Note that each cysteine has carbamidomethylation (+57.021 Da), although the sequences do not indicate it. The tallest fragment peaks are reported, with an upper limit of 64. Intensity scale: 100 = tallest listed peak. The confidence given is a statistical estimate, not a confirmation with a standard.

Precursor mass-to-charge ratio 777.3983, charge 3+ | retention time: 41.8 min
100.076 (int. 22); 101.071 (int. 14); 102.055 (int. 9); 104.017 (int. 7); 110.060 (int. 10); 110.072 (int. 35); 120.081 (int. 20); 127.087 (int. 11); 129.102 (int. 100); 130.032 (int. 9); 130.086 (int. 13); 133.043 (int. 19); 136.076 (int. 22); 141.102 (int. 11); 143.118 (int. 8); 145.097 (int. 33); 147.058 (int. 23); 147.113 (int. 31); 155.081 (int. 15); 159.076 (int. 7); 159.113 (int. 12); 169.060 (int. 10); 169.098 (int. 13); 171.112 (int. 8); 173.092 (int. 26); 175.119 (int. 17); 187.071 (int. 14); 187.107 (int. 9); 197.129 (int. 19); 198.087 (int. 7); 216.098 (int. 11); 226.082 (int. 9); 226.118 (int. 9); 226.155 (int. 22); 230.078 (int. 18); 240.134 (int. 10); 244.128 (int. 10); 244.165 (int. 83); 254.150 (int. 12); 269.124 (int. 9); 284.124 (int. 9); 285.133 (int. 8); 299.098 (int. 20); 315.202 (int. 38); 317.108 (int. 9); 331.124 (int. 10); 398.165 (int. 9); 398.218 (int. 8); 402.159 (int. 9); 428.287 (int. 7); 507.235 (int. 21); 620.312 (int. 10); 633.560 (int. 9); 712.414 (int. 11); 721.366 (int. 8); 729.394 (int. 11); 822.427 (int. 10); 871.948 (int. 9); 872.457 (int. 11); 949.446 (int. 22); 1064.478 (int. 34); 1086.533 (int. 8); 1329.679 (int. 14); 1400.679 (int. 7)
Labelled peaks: 102.055 is imm E | 110.072 is imm H | 120.081 is imm F | 129.102 is y1-H2O | 130.086 is y1-NH3 | 133.043 is imm C(cam) | 145.097 is a2 | 147.113 is y1 | 155.081 is b2-H2O | 173.092 is b2 | 226.155 is y2-H2O | 244.165 is y2 | 269.124 is b3-H2O | 299.098 is internal NDS-H2O | 315.202 is y3 | 317.108 is internal NDS | 331.124 is internal TND | 398.218 is internal IHF | 402.159 is b4 | 428.287 is y4 | 712.414 is y6 | 729.394 is y12++ | 822.427 is y14++ | 1329.679 is y11
Candidate sequences: {"ATNDSVVADKSCEKIHFIAPK": "very strong, 99%"}
PTMs: only the fixed ones
Formula: C101H164N28O33S
Explained intensity: 53%
Backbone bonds with an ion: 10 of 20
Protein: Proteasome subunit beta type-10 (PSMB10, P40306)
Protein positions: 59-79
Protein's organism: Homo sapiens
Neutral mass: 2329.173 Da

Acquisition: Sample origin: Homo sapiens. Sample conditions: material: peripheral blood mononuclear cells; treatment: inflammatory stimulation; extract: cytoplasmic protein fraction; method: Q Exactive, shotgun LC-MS/MS. Protease for the digest: trypsin. Tandem mass spectra were obtained by HCD.